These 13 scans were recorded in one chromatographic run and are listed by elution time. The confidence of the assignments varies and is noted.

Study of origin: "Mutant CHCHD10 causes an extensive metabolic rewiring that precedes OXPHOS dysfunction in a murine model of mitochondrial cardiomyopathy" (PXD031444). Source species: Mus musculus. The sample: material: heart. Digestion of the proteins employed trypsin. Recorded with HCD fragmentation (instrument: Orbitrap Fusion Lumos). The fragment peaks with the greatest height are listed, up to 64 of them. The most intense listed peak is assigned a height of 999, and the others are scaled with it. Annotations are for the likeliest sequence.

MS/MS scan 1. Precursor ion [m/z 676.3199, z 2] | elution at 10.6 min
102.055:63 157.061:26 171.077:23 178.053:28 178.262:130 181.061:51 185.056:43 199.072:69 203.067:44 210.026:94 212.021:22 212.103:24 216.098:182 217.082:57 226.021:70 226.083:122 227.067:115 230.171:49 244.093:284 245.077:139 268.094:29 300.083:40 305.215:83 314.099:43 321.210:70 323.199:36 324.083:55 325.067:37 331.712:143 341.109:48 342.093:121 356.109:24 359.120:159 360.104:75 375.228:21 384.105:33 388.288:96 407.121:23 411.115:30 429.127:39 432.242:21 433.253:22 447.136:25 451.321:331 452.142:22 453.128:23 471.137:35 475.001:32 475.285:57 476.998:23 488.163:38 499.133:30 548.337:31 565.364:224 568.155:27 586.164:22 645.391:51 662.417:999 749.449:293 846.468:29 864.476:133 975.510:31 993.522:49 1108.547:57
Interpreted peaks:
  451.321 y1
  565.364 y2
  662.417 y3
  749.449 y4
  375.228 y4²⁺
  864.476 y5
  993.522 y6
  1108.547 y7
  244.093 b2
  359.120 b3
  488.163 b4
  548.337 y2-NH3
  645.391 y3-NH3
  846.468 y5-H2O
  975.510 y6-H2O
  226.083 b2-H2O
  227.067 b2-NH3
  341.109 b3-H2O
  342.093 b3-NH3
  471.137 b4-NH3
  586.164 b5-NH3
  216.098 a2
  185.056 int(DS-H2O)
  203.067 int(DS)
  212.103 int(PN)
  217.082 int(ED-CO)
  245.077 int(ED)
  360.104 int(DED)
  447.136 int(DEDS)
  102.055 imm. E
  305.215 whole tag
Sequence: NEDEDSPNK[TMTpro]
Conf.: 0.99
Precursor error: +2.1 ppm

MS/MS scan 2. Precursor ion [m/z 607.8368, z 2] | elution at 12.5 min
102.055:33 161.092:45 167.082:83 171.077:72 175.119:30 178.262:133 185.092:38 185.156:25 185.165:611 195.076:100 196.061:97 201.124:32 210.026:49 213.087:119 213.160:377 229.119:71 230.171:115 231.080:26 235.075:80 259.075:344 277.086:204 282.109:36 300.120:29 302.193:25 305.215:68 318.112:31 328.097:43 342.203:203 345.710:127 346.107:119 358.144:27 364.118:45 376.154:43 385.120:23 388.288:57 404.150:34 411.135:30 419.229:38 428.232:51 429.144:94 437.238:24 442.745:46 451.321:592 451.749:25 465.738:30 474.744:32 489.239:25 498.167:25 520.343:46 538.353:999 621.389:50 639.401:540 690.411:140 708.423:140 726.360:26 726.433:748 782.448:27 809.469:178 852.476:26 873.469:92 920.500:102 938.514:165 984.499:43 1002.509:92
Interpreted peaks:
  451.321 y1
  538.353 y2
  639.401 y3
  726.433 y4
  873.469 y5
  437.238 y5²⁺
  1002.509 y6
  213.160 b2
  342.203 b3
  489.239 b4
  520.343 y2-H2O
  621.389 y3-H2O
  708.423 y4-H2O
  809.469 y5-CH4SO
  428.232 y5-H2O²⁺
  938.514 y6-CH4SO
  984.499 y6-H2O
  185.165 a2
  201.124 int(VE-CO)
  229.119 int(VE)
  235.075 int(M[Oxidation]S)
  259.075 int(EM[Oxidation]-H2O)
  277.086 int(EM[Oxidation])
  346.107 int(EM[Oxidation]S-H2O)
  358.144 int(VEM[Oxidation]-H2O)
  364.118 int(EM[Oxidation]S)
  376.154 int(VEM[Oxidation])
  102.055 imm. E
  305.215 whole tag
Sequence: IVEM[Oxidation]STSK[TMTpro]
Conf.: 0.99
Precursor error: +3.4 ppm

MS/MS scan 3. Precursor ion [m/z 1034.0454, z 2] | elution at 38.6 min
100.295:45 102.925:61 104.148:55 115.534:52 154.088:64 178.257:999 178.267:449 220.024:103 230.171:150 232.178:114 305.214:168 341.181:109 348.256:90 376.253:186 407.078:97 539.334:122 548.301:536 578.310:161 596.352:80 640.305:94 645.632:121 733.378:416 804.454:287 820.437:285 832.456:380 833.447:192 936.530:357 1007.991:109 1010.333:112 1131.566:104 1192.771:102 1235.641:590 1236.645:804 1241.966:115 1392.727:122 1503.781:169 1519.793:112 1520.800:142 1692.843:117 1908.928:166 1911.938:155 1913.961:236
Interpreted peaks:
  539.334 y5
  596.352 y6
  936.530 y10
  1235.641 y13
  1519.793 y16
  376.253 b1
  548.301 b3
  733.378 b5
  832.456 b6
  1131.566 b9
  348.256 a1
  804.454 a6
  341.181 int(P[Oxidation]GAV)
  305.214 whole tag
  1236.645 y13 M+1
  1520.800 y16 M+1
Sequence: [TMTpro]-AGDQGVP[Oxidation]GEP[Oxidation]GAVGPLGPR
Conf.: 0.40

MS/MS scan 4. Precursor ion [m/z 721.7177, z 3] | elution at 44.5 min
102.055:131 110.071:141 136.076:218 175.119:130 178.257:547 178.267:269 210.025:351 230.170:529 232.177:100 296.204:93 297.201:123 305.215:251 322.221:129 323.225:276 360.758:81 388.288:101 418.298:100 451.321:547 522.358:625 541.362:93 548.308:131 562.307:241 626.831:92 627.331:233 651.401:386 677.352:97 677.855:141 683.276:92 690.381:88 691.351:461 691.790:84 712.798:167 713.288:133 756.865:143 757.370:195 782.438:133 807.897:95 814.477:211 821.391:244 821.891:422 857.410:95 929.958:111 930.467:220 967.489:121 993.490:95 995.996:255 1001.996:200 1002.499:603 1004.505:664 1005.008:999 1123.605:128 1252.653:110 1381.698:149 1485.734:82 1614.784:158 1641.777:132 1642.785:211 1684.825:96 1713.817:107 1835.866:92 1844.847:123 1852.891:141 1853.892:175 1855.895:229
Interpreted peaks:
  451.321 y1
  522.358 y2
  651.401 y3
  782.438 y4
  418.298 b1
  1123.605 b6
  562.307 b6²⁺
  1252.653 b7
  626.831 b7²⁺
  1381.698 b8
  691.351 b8²⁺
  756.865 b9²⁺
  1641.777 b10
  821.391 b10²⁺
  814.477 b4-NH3
  102.055 imm. E
  136.076 imm. Y
  305.215 whole tag
  757.370 b9²⁺ M+1
  821.891 b10²⁺ M+1
  1642.785 b10 M+1
Sequence: [TMTpro]-LREQYEEEMEAK[TMTpro]
Conf.: 0.99
Precursor error: +6.4 ppm
Cleavage: one end was not made by the enzyme

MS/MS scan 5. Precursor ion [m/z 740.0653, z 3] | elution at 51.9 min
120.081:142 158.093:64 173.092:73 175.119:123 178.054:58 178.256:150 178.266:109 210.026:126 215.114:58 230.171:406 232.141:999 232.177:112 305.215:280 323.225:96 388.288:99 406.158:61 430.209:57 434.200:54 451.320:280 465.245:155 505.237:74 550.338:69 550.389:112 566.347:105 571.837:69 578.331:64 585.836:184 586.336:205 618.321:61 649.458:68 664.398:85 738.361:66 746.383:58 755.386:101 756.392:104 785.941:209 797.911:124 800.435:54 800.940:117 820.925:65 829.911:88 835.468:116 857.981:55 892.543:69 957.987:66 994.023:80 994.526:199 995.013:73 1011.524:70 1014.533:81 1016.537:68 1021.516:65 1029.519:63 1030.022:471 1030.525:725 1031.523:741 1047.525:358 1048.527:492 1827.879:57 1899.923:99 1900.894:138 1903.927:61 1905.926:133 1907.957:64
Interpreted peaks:
  175.119 y1
  232.141 y2
  434.200 y4
  505.237 y5
  618.321 y6
  746.383 y7
  1047.525 y10
  465.245 b1
  578.331 b2
  738.361 b3
  585.836 b4²⁺
  800.435 b8²⁺
  158.093 y1-NH3
  215.114 y2-NH3
  1029.519 y10-H2O
  550.338 a2
  430.209 int(PGFQ)
  120.081 imm. F
  305.215 whole tag
  586.336 b4²⁺ M+1
  800.940 b8²⁺ M+1
  1030.525 y10-H2O M+1
  1031.523 y10-H2O M+2
  1048.527 y10 M+1
Sequence: [TMTpro]-C[Carbamidomethyl]IC[Carbamidomethyl]K[TMTpro]PGFQLASDGR as its M+1 isotope
Conf.: 0.90

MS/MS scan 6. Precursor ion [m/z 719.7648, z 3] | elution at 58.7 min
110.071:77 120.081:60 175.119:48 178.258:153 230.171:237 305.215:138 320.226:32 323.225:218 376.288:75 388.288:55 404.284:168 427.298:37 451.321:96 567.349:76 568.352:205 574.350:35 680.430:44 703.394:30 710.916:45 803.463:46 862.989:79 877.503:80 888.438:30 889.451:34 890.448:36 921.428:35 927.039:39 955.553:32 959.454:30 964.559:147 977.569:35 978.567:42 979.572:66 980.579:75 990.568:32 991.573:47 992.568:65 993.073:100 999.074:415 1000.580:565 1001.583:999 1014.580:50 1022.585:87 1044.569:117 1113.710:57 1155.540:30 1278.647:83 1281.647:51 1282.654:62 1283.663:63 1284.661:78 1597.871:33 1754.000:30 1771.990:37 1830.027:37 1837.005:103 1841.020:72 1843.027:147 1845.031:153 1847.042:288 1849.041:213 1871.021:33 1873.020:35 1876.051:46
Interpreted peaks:
  451.321 y1
  1113.710 y4
  1754.000 y9
  877.503 y9²⁺
  404.284 b1
  567.349 b2
  680.430 b3
  1044.569 b6
  803.463 b8²⁺
  376.288 a1
  305.215 whole tag
Sequence: [TMTpro]-VYINLDK[TMTpro]ETK[TMTpro] plus a sodium ion in place of a proton (+21.982 Da), site not determined
Conf.: 0.40

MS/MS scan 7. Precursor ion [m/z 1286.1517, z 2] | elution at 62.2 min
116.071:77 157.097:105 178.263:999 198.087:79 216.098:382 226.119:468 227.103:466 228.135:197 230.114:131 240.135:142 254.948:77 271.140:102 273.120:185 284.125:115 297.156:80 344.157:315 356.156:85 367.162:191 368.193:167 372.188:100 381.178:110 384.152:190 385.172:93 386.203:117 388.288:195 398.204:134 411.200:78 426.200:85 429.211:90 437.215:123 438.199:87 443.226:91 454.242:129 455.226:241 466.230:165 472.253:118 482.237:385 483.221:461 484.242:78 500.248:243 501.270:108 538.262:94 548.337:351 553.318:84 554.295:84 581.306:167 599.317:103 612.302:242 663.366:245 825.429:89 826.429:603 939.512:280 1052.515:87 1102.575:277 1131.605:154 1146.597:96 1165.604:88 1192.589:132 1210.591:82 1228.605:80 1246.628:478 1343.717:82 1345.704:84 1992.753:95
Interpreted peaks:
  116.071 y1
  501.270 y5
  157.097 b2
  271.140 b3
  372.188 b4
  429.211 b5
  500.248 b6
  599.317 b7
  226.119 y2-H2O
  227.103 y2-NH3
  484.242 y5-NH3
  612.302 y6-H2O
  411.200 b5-H2O
  482.237 b6-H2O
  483.221 b6-NH3
  581.306 b7-H2O
  472.253 a6
  228.135 int(GAV)
  230.114 int(TGA)
  273.120 int(NTG)
  284.125 int(PEG)
  344.157 int(NTGA)
  385.172 int(PEGT)
  386.203 int(GTVQ)
  663.366 int(DK[TMTpro]D)
  826.429 int(YDK[TMTpro]D)
Sequence: GVNTGAVGSYIYDK[TMTpro]DPEGTVQP
Conf.: 0.90
Precursor error: +2.5 ppm

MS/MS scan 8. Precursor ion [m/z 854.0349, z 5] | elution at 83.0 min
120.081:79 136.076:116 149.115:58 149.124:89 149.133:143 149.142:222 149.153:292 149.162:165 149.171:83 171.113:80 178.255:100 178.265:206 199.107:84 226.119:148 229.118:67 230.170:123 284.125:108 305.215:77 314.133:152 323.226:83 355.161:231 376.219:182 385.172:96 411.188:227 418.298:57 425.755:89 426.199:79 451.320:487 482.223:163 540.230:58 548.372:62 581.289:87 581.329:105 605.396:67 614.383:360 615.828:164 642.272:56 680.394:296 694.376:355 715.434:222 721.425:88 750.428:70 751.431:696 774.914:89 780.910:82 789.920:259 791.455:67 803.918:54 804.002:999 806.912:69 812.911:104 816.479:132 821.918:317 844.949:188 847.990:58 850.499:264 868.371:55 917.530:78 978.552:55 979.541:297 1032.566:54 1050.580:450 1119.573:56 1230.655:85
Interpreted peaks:
  451.320 y1
  614.383 y2
  715.434 y3
  816.479 y4
  917.530 y5
  1230.655 y8
  615.828 y8²⁺
  581.329 b2
  680.394 b3
  751.431 b4
  850.499 b5
  979.541 b6
  1050.580 b7
  284.125 int(PAD)
  314.133 int(PTD)
  355.161 int(PQE)
  385.172 int(PTDA)
  411.188 int(PPTD)
  426.199 int(PQEA)
  482.223 int(PPTDA)
  540.230 int(PEPTD)
  581.289 int(PPTDAV)
  642.272 int(PADTQE)
  120.081 imm. F
  136.076 imm. Y
  305.215 whole tag
Sequence: [TMTpro]-FQ[Deamidated]VAVEAPPTDAVLPQEAPADTQEPEPTDTTTYK[TMTpro]
Conf.: 0.90
Precursor error: -0.5 ppm

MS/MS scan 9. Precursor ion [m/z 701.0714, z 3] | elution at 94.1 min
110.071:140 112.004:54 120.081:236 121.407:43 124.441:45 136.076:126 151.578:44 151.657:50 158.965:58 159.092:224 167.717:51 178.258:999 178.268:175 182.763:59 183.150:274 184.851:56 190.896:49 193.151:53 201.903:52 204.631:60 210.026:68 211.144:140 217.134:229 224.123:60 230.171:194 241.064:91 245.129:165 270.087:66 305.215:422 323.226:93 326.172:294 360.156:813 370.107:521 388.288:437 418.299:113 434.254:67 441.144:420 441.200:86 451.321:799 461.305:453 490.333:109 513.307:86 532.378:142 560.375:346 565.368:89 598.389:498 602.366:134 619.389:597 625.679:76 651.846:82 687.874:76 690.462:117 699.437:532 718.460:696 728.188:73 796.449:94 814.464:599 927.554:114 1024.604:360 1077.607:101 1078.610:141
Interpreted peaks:
  451.321 y1
  598.389 y2
  699.437 y3
  814.464 y4
  927.554 y5
  1024.604 y6
  619.389 b2
  718.460 b3
  1077.607 b6
  796.449 y4-H2O
  602.366 b2-NH3
  690.462 a3
  326.172 int(DPL)
  360.156 int(PFD)
  441.200 int(DPLD)
  120.081 imm. F
  159.092 imm. W
  305.215 whole tag
Sequence: WK[TMTpro]VPFDPLDTFK[TMTpro]
Conf.: 0.99
Precursor error: +0.9 ppm

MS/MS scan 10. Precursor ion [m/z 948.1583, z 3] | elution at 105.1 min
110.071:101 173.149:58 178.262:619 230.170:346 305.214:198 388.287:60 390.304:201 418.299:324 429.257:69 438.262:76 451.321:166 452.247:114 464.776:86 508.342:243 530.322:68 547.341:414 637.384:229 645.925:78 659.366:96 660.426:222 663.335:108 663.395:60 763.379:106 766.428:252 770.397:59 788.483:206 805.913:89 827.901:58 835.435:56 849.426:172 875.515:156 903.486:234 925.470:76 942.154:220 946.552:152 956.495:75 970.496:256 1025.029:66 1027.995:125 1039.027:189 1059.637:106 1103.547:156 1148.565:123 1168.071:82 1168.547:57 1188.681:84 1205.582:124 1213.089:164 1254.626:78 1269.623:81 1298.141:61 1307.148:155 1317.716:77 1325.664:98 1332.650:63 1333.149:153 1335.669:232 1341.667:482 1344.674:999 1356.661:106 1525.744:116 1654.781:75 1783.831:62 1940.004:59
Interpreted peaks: -
Sequence: unknown

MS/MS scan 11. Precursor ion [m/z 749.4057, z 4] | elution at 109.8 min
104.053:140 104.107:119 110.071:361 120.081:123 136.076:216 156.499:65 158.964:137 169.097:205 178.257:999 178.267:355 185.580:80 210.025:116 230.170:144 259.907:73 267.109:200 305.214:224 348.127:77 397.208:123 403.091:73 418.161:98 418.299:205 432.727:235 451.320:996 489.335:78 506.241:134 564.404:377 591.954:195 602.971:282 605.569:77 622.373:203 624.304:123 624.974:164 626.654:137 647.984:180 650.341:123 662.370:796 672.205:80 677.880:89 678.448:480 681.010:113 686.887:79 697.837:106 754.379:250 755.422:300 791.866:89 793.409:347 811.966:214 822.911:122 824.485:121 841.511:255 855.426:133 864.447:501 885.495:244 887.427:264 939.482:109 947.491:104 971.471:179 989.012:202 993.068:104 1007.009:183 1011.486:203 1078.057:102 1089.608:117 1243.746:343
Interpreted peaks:
  451.320 y1
  564.404 y2
  678.448 y3
  841.511 y4
  686.887 y9²⁺
  755.422 y10²⁺
  811.966 y11²⁺
  885.495 y12²⁺
  418.299 b1
  662.370 b3
  793.409 b4
  864.447 b5
  1011.486 b6
  887.427 b12²⁺
  971.471 b14²⁺
  824.485 y4-NH3
  677.880 y9-H2O²⁺
  169.097 int(PA)
  104.053 imm. M
  110.071 imm. H
  120.081 imm. F
  136.076 imm. Y
  305.214 whole tag
Sequence: [TMTpro]-IEDMAM[Oxidation]LTFLHEPAVLYNLK[TMTpro], carrying a sodium ion in place of a proton (+21.982 Da) at an undetermined site
Conf.: 0.90

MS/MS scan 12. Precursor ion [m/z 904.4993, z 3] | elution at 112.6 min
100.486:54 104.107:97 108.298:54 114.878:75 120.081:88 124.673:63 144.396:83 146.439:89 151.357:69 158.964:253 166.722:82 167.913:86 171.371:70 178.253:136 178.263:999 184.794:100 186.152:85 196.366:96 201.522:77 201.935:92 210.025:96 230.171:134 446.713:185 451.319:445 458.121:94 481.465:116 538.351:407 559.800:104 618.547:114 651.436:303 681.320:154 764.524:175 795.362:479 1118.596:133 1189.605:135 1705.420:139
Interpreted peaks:
  451.319 y1
  538.351 y2
  651.436 y3
  764.524 y4
  681.320 b6
  795.362 b7
  446.713 b8²⁺
  1118.596 b10
  559.800 b10²⁺
  1189.605 b11
Sequence: HLDSDLNPLLAVGNC[Carbamidomethyl]TLNLLSK[TMTpro]
Conf.: 0.90
Precursor error: +4.1 ppm

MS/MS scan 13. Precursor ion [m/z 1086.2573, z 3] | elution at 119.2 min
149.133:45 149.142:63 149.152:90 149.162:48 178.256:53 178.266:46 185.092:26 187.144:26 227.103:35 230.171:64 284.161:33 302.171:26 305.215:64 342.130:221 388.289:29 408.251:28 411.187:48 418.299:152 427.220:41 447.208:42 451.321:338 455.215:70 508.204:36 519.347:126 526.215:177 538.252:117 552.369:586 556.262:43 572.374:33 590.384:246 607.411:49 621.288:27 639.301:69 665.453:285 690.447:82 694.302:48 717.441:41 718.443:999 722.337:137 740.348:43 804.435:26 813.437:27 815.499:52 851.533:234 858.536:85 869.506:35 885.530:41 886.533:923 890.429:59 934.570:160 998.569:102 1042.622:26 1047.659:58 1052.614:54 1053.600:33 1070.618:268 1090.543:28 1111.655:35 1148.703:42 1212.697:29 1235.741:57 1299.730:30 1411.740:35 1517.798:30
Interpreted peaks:
  451.321 y1
  552.369 y2
  665.453 y3
  851.533 y4
  998.569 y5
  1111.655 y6
  1212.697 y7
  1299.730 y8
  1517.798 y10
  418.299 b1
  519.347 b2
  590.384 b3
  718.443 b4
  815.499 b5
  886.533 b6
  1070.618 b8
  1411.740 b11
  934.570 y5-CH4SO
  1047.659 y6-CH4SO
  1148.703 y7-CH4SO
  1235.741 y8-CH4SO
  572.374 b3-H2O
  869.506 b6-NH3
  1052.614 b8-H2O
  1053.600 b8-NH3
  690.447 a4
  858.536 a6
  1042.622 a8
  185.092 int(PS)
  227.103 int(PE)
  284.161 int(TLS-H2O)
  302.171 int(TLS)
  342.130 int(PED)
  411.187 int(PSPE)
  447.208 int(IM[Oxidation]W)
  455.215 int(PEDL)
  526.215 int(PSPED)
  556.262 int(PEDLT)
  639.301 int(PSPEDL)
  305.215 whole tag
Sequence: [TMTpro]-LTAQPAPSPEDLTLSMSTIM[Oxidation]WLTK[TMTpro] as its M+1 isotope
Conf.: 0.99